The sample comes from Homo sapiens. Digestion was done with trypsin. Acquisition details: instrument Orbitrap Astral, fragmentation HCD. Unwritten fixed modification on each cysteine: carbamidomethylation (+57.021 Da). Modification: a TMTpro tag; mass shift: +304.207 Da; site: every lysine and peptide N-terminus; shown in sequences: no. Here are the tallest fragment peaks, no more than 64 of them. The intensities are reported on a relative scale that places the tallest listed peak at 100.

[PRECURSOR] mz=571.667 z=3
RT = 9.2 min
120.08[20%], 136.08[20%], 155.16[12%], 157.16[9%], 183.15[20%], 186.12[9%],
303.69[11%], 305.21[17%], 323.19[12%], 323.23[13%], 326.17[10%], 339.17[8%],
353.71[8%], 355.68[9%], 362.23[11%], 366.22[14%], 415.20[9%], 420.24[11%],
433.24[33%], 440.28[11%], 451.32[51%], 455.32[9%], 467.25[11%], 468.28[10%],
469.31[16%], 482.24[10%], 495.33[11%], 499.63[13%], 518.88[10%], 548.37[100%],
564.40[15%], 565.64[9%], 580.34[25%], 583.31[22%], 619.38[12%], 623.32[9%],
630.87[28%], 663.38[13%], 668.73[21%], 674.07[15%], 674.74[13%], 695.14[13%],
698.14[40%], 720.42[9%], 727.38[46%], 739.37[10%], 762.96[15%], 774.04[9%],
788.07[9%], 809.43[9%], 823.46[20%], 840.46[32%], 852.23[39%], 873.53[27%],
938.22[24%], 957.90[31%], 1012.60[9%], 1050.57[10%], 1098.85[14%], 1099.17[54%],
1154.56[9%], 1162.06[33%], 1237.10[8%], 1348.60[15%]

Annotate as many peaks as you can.
451.32 = y1, 548.37 = y2, 873.53 = y5, 580.34 = b2, 727.38 = b3, 840.46 = b4, 663.38 = b3-CH4SO, 326.17 = int PLD, 120.08 = imm(F), 305.21 = cleaved tag

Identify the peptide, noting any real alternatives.
FQM(+15.99)IPLDPK (fairly high, 95%)

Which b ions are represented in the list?
b2, b3 and b4.